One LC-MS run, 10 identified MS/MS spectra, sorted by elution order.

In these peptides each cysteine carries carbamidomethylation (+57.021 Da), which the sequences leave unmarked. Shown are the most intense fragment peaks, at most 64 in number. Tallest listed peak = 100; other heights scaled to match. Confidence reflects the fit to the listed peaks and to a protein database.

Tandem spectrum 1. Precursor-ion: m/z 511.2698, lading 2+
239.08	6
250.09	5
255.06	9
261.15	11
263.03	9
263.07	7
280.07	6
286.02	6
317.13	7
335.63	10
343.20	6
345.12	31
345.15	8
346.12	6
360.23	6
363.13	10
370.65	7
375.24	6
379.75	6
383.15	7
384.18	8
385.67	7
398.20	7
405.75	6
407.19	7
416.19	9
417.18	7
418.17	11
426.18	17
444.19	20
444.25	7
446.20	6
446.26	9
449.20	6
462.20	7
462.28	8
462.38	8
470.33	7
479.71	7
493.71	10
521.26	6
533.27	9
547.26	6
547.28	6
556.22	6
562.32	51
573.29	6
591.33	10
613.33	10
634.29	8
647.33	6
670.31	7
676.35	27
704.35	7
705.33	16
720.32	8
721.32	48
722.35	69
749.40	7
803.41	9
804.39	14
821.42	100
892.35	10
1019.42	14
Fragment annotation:
y2 +NK: 261.15
y3 +V: 360.23
y5 +TT: 562.32
y6 +C: 722.35
y7 +V: 821.42
y3-NH3: 343.20
y4-NH3: 444.25
y6-NH3: 705.33
y7-H2O: 803.41
y7-NH3: 804.39
int CTT-H2O: 345.12
int CTT: 363.13
int VCTT: 462.20
Best hit: SIVCTTVNK
Estimated confidence: 99%

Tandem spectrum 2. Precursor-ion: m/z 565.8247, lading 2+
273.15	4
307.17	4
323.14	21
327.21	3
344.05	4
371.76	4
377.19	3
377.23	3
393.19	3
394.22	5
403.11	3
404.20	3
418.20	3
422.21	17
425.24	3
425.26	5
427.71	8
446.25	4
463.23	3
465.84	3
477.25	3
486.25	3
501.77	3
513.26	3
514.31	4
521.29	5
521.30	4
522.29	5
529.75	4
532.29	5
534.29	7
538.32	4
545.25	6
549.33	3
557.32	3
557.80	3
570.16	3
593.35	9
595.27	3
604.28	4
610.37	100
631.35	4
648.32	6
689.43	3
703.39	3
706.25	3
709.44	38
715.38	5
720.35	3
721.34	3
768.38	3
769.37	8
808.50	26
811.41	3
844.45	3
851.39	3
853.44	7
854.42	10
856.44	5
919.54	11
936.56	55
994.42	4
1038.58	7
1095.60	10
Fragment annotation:
y6: 610.37
y7 +V: 709.44
y8 +V: 808.50
y9 +Q: 936.56
b3 +GHQ: 323.14
b4 +V: 422.21
b5 +V: 521.29
y9-NH3: 919.54
b4-H2O: 404.20
a4: 394.22
Best hit: GHQVVPAPLGR
Estimated confidence: 90%

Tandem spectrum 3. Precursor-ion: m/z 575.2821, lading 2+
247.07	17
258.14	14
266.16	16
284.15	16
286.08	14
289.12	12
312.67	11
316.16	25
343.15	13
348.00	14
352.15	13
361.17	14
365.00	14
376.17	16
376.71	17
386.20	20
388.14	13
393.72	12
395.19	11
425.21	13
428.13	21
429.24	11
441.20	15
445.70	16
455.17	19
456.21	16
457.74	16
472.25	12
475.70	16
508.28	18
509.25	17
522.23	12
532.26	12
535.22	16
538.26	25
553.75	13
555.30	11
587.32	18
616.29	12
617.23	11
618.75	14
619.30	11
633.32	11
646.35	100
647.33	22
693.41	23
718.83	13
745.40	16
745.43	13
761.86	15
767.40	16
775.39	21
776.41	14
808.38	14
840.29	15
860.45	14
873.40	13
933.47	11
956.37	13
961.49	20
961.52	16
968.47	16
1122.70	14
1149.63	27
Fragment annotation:
y6: 646.35
y7 +V: 745.43
y8 +D: 860.45
y9 +T: 961.49
y9-H2O 2+: 472.25
y10-NH3 2+: 538.26
Best hit: GMTDVASQVNK
Estimated confidence: 90%

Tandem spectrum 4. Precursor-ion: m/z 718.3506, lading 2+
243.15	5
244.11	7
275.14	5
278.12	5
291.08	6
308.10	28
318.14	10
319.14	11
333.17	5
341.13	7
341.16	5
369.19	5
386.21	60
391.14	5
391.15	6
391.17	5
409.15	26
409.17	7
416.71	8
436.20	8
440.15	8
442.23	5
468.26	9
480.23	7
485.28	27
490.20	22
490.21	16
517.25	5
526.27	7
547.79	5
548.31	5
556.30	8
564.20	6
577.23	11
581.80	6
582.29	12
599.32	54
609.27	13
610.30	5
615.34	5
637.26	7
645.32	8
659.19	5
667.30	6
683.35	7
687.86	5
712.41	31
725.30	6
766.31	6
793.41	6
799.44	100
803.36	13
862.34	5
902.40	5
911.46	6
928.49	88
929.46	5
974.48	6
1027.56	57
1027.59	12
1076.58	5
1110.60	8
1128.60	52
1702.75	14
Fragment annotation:
y3 +PNR: 386.21
y4 +V: 485.28
y5 +N: 599.32
y6 +L: 712.41
y7 +S: 799.44
y8 +E: 928.49
y9 +V: 1027.56
y10 +T: 1128.60
b2 +FC: 308.10
b3 +T: 409.15
b5 +VE: 637.26
y3-NH3: 369.19
y4-NH3: 468.26
y5-NH3: 582.29
y8-NH3: 911.46
y10-H2O: 1110.60
y10-NH3 2+: 556.30
b3-H2O: 391.15
b4-H2O: 490.21
a5: 609.27
int CTVE: 490.20
Best hit: FCTVESLNVPNR
Estimated confidence: 99%

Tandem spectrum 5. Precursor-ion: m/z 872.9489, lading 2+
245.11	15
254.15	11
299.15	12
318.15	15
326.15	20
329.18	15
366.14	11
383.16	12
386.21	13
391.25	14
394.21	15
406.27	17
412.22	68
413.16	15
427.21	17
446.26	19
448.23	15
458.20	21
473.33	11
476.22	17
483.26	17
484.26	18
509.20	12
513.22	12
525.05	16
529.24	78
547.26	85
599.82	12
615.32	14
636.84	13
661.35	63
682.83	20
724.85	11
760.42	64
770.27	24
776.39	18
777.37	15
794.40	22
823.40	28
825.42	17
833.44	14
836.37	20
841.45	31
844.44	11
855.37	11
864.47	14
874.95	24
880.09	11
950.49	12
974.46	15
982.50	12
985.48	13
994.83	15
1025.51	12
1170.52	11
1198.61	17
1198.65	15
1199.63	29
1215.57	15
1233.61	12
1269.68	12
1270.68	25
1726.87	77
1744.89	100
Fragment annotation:
y4: 446.26
y6 +SQ: 661.35
y7 +V: 760.42
y11: 1198.65
y11 2+: 599.82
y12 +A: 1269.68
y16 2+: 844.44
b4: 329.18
b5 +M(ox): 476.22
b6 +A: 547.26
b10: 985.48
b5-H2O: 458.20
b6-CH4SO: 483.26
b6-H2O: 529.24
b9-NH3: 855.37
a5: 448.23
p: 1744.89
int GLM(ox): 318.15
Best hit: GTGLM(ox)APNNIVSQGIEK
Estimated confidence: 90%

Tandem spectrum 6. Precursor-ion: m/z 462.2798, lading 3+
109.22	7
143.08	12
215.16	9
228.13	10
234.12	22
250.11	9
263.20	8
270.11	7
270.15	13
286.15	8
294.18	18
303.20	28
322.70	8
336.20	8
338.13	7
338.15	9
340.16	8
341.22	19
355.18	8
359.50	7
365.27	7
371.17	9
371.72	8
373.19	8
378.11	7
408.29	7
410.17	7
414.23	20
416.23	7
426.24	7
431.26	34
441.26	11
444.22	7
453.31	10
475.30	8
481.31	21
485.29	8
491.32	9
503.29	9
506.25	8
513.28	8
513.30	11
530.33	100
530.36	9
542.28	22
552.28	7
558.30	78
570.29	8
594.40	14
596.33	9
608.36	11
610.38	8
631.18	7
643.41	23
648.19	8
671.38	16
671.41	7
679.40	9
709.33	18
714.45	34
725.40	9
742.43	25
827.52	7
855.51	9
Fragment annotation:
y3 +VGK: 303.20
y4 +Q: 431.26
y5 +V: 530.33
y6 +I: 643.41
y7 +A: 714.45
b5: 558.30
b6 +L: 671.38
b6 2+: 336.20
b7 +A: 742.43
b7 2+: 371.72
b8 +I: 855.51
y5-NH3: 513.30
b3-NH3: 373.19
b7-NH3: 725.40
a2: 234.12
a8: 827.52
int VQ: 228.13
int IVQ: 341.22
Best hit: NFKPALAIVQVGK
Estimated confidence: 99%

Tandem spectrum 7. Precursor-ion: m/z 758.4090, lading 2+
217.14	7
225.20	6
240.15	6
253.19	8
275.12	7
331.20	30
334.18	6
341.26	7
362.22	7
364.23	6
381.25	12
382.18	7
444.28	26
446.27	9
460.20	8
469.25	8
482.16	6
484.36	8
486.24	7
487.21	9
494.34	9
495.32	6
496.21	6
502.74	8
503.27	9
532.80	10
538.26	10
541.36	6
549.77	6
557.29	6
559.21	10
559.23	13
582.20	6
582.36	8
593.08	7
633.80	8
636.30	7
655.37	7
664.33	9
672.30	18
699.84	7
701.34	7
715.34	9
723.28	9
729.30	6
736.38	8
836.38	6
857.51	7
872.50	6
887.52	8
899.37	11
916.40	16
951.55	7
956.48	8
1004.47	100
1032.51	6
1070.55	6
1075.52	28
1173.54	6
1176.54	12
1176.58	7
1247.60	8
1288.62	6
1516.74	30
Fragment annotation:
y7: 836.38
y9 +PA: 1004.47
y9 2+: 502.74
y10 +A: 1075.52
y10 2+: 538.26
y11 +T: 1176.54
b10: 1070.55
y5-H2O: 557.29
b5-H2O: 494.34
int PACTEI: 672.30
Best hit: ILLTAPACTEIGEK
Estimated confidence: 90%

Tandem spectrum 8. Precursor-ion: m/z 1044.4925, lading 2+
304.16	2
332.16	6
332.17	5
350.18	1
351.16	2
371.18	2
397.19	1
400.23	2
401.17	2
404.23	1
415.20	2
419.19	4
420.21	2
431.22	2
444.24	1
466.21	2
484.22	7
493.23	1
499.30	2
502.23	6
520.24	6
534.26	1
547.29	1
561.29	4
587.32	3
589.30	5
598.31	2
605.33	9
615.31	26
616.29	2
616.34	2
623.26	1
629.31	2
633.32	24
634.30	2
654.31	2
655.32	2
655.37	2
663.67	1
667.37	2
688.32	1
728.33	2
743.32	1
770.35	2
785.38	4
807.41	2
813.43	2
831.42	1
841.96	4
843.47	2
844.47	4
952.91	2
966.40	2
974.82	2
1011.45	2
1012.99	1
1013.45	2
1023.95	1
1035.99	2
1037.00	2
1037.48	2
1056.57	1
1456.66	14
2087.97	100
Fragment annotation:
y3 +QTR: 404.23
y5 +SY: 654.31
y8 +NQD: 1011.45
y10 2+ +SM(ox): 623.26
y12 2+ +PL: 728.33
b3 +SPF: 332.16
b4 +S: 419.19
b5 +T: 520.24
b6 +I: 633.32
b8 +PL: 843.47
b4-H2O: 401.17
b5-H2O: 502.23
b6-H2O: 615.31
a6: 605.33
p-NH3 2+: 1035.99
p: 2087.97
Best hit: SPFSTIPLSM(ox)NQDSYQTR
Estimated confidence: 90%

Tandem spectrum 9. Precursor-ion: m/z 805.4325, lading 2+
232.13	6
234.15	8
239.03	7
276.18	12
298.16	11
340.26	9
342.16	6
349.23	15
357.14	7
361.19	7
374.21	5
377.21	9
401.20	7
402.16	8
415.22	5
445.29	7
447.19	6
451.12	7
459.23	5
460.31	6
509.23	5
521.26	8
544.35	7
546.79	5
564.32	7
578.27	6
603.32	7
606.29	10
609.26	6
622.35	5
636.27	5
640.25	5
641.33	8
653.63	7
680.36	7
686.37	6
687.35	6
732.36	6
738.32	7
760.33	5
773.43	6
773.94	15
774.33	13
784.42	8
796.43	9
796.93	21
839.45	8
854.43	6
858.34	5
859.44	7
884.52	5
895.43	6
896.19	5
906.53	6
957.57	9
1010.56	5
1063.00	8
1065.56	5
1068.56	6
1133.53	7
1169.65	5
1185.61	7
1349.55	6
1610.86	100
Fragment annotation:
y2 +SK: 234.15
y4 +IL: 460.31
b3 +KFT: 377.21
b5 +PE: 603.32
b6 +E: 732.36
y7-H2O 2+: 374.21
b10-NH3: 1133.53
b12-NH3 2+: 680.36
a3: 349.23
p-CH4SO 2+: 773.43
p-H2O 2+: 796.43
p-NH3 2+: 796.93
Best hit: KFTPEEISAM(ox)ILSK
Estimated confidence: 90%

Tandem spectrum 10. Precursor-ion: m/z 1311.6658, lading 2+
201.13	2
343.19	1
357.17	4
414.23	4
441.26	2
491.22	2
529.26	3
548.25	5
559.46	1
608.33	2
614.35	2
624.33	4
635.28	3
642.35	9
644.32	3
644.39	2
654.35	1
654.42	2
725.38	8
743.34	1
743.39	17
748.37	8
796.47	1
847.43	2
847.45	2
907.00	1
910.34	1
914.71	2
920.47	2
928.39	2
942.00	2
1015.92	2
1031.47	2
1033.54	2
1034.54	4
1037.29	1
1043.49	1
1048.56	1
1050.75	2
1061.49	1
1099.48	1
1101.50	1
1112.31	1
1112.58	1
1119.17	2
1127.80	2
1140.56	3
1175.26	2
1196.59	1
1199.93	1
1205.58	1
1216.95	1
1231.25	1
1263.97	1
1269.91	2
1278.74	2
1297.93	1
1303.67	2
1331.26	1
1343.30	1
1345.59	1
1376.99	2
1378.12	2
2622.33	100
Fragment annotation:
y4: 491.22
y5 +G: 548.25
y6 +S: 635.28
y7 +I: 748.37
y8 +V: 847.43
y10 +SV: 1033.54
y22 2+: 1140.56
b4: 343.19
b5 +A: 414.23
b6 +D: 529.26
b7 +L: 642.35
b8 +T: 743.39
b12: 1205.58
b7-H2O: 624.33
b8-H2O: 725.38
int AVAD: 357.17
Best hit: ATAVADLTPYSDASLLSVVISGSCPK
Estimated confidence: 90%

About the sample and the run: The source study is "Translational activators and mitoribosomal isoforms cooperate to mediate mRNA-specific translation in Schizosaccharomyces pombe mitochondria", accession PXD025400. The sample was prepared from Schizosaccharomyces pombe 927. The sample: material: mitochondria; extract: anti-cMyc immunoprecipitate. Proteolytic enzyme: trypsin. The experiment used timsTOF Pro as its mass spectrometer.